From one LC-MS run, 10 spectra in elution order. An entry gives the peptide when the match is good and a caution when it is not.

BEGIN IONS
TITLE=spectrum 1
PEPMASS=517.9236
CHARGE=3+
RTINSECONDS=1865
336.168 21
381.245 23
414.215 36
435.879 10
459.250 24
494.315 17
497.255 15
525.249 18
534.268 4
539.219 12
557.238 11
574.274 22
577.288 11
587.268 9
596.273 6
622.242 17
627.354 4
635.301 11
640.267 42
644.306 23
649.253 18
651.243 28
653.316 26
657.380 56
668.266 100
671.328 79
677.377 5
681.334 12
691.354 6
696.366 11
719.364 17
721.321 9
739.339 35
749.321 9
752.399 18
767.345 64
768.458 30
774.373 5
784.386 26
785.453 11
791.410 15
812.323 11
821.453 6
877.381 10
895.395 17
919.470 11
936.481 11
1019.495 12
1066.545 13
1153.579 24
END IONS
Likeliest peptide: VFPNGEVQYLHPK plus an aluminium ion in place of three protons (+23.958 Da), site not determined
Probability: 0.35
Measured neutral mass: 1550.749 Da
Peaks accounted for: internal YLH 414.22; y11³⁺ 435.88; y4 494.32; b5-H2O 497.26; y10-NH3²⁺ 596.27; y11-H2O²⁺ 644.31; b6-NH3 651.24; y11²⁺ 653.32; y5 657.38; b6 668.27; a7 739.34; b7-H2O 749.32; b7 767.35; y6 785.45; b8-H2O 877.38; b8 895.40; y8-H2O 1019.50

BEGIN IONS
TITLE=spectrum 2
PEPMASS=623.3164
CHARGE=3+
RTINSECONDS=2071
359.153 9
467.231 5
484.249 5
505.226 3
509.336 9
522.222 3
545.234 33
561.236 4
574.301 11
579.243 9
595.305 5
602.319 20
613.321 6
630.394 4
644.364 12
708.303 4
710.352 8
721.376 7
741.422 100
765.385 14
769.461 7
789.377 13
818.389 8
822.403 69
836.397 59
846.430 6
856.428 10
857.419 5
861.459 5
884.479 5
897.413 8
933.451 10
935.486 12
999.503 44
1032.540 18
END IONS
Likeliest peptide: KYPGGAFDPLGYSK[Formyl]DPK
Probability: 0.35
Measured neutral mass: 1866.927 Da
Peaks accounted for: b9²⁺ 467.23; internal YSK[Formyl]D 522.22; b6 574.30; y5 602.32; b7 721.38; y6 765.39; b8-H2O 818.39; y7 822.40; b8 836.40; b9 933.45; y8 935.49; y9 1032.54

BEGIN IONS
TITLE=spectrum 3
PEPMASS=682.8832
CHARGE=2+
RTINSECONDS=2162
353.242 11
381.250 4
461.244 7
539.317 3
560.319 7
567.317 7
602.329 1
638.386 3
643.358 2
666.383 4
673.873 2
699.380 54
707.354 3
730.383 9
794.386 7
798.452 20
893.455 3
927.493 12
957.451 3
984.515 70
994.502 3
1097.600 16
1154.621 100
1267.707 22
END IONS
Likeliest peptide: PLGLGEVPANLER
Probability: 0.99
Calculated mass: 1363.7460 Da
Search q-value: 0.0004
Protein's organism: Arabidopsis thaliana
Measured neutral mass: 1363.752 Da
Specificity: one end was not made by the enzyme
Peaks accounted for: b4 381.25; a6 539.32; b6 567.32; y5 602.33; a7 638.39; b7 666.38; p-H2O²⁺ 673.87; y6 699.38; y7 798.45; y8 927.49; y9 984.52; y10 1097.60; y11 1154.62; y12 1267.71

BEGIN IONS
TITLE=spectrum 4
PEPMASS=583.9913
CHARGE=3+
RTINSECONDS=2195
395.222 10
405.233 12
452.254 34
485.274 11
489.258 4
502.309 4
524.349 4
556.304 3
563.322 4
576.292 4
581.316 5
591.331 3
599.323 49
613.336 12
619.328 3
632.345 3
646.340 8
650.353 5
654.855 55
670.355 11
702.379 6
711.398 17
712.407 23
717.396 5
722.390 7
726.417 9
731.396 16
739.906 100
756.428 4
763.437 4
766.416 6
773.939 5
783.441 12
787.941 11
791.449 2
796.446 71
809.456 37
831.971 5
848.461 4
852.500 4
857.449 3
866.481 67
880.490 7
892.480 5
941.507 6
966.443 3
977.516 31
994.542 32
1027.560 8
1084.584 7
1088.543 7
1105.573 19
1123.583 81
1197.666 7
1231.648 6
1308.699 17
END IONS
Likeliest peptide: SALGLK[Carbamidomethyl]EQGPLFGFTK
Probability: 0.90
Calculated mass: 1748.9461 Da
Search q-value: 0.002
Measured neutral mass: 1748.952 Da
Peaks accounted for: y7²⁺ 405.23; y4 452.25; internal GLK[Carbamidomethyl]E 485.27; y9-NH3²⁺ 489.26; y5-H2O 581.32; y5 599.32; y11-NH3²⁺ 646.34; y11²⁺ 654.86; y12²⁺ 711.40; y6 712.41; y13-NH3²⁺ 731.40; y13²⁺ 739.91; b7 756.43; y14-NH3²⁺ 787.94; y7-H2O 791.45; y14²⁺ 796.45; y7 809.46; y15²⁺ 831.97; y8-H2O 848.46; y8 866.48; b9 941.51; y9-NH3 977.52; y9 994.54; y10-H2O 1105.57; y10 1123.58; y11 1308.70

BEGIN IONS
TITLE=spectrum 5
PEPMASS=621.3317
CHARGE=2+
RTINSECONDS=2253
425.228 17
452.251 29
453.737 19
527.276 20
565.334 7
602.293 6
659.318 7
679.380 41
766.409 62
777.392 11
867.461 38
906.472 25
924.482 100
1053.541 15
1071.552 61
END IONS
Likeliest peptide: GIFGTSGGIGFTK
Probability: 0.99
Calculated mass: 1240.6452 Da
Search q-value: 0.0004
Measured neutral mass: 1240.649 Da
Specificity: one end was not made by the enzyme
Peaks accounted for: y9-H2O²⁺ 425.23; y4 452.25; y10-H2O²⁺ 453.74; y11-H2O²⁺ 527.28; y5 565.33; b7-H2O 602.29; b8-H2O 659.32; y7 679.38; y8 766.41; y9 867.46; y10-H2O 906.47; y10 924.48; y11-H2O 1053.54; y11 1071.55

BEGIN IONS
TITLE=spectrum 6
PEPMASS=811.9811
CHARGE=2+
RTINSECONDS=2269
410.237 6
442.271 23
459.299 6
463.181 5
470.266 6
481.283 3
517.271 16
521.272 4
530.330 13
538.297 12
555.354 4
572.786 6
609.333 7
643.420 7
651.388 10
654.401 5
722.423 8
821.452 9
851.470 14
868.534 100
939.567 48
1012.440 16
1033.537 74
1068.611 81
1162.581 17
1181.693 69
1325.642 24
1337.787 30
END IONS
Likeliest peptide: SVVK[Formyl]LEAPQLAQIAK
Probability: 0.90
Calculated mass: 1621.9403 Da
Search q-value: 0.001
Protein's organism: Arabidopsis thaliana
Measured neutral mass: 1621.948 Da
Peaks accounted for: b4 442.27; y4 459.30; internal K[Formyl]LEA 470.27; y5 530.33; b5 555.35; y6 643.42; internal PQLAQI 651.39; y8 868.53; y9 939.57; y10 1068.61; y11 1181.69; y12 1337.79

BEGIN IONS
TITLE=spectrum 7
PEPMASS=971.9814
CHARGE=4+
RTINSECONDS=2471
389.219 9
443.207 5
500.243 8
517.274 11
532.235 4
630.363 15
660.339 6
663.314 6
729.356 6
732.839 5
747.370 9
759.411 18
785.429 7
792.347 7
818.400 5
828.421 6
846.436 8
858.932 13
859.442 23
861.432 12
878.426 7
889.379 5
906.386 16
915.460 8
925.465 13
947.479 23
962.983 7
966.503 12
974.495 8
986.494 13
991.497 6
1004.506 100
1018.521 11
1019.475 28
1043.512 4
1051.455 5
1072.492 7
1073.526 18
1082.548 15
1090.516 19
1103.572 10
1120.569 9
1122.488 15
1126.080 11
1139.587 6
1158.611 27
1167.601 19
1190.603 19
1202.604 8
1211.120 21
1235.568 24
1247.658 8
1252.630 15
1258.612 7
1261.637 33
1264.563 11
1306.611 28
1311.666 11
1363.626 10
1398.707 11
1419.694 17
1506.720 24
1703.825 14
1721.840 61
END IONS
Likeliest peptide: unidentified
Measured neutral mass: 3883.896 Da

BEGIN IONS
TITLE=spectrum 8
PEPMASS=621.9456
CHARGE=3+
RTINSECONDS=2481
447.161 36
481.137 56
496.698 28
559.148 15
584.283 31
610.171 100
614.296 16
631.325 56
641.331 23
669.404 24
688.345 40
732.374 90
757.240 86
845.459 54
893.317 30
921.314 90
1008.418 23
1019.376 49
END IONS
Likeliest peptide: AQVEEFYVITWNSPK and an iron(III) ion in place of three protons (+52.911 Da), position not fixed by the fragments
Probability: 0.40
Measured neutral mass: 1862.815 Da
Peaks accounted for: b5 610.17; y5-NH3 614.30; y5 631.33; y6 732.37; b6 757.24; y7 845.46; b8 1019.38

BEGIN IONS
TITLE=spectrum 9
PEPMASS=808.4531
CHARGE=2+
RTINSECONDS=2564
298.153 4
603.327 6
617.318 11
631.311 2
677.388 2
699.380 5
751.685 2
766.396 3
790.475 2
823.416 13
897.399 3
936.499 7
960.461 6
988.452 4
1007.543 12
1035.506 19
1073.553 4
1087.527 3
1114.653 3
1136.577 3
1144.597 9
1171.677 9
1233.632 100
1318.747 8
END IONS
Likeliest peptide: GILVPEALGYGNWVK
Probability: 0.99
Calculated mass: 1614.8770 Da
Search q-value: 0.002
Protein's organism: Arabidopsis thaliana
Measured neutral mass: 1614.892 Da
Specificity: one end was not made by the enzyme
Peaks accounted for: y5 603.33; y11²⁺ 617.32; internal PEALGY 631.31; y6 766.40; y7 823.42; y8 936.50; y9 1007.54; y10 1136.58; y11 1233.63

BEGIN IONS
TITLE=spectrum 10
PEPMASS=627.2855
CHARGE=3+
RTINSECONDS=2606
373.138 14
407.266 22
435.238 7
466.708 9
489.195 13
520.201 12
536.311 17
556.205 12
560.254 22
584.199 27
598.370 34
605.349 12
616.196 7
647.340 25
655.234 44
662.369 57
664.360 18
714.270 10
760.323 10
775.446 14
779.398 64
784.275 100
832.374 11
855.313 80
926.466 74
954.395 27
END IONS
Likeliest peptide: APDFEAEAVFDQEFIK + an aluminium ion in place of three protons (+23.958 Da) (site open)
Probability: 0.90
Measured neutral mass: 1878.835 Da
Peaks accounted for: internal DQE 373.14; y3 407.27; y4 536.31; a5 556.21; b5 584.20; y5-NH3 647.34; b6 655.23; y5 664.36; y6 779.40; b7 784.28; b8 855.31; y7 926.47; b9 954.40

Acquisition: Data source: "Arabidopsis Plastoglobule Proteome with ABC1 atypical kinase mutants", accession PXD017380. The material is from Arabidopsis thaliana. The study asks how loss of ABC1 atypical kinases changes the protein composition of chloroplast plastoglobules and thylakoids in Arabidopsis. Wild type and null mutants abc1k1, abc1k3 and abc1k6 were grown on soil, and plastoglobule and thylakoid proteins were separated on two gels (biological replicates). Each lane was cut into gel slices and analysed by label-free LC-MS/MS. Thylakoids pelleted from leaf homogenate; plastoglobules released by sonication and floated on sucrose, lyophilized; SDS-PAGE, lanes cut into 7 or 9 slices, in-gel trypsin digestion; label-free nano-LC-MS/MS on Q Exactive. The sample: strain: Col-0; time: 2.5 weeks growth; medium: soil, 16 hour photoperiod. Proteins were proteolysed with trypsin. Run on Q Exactive.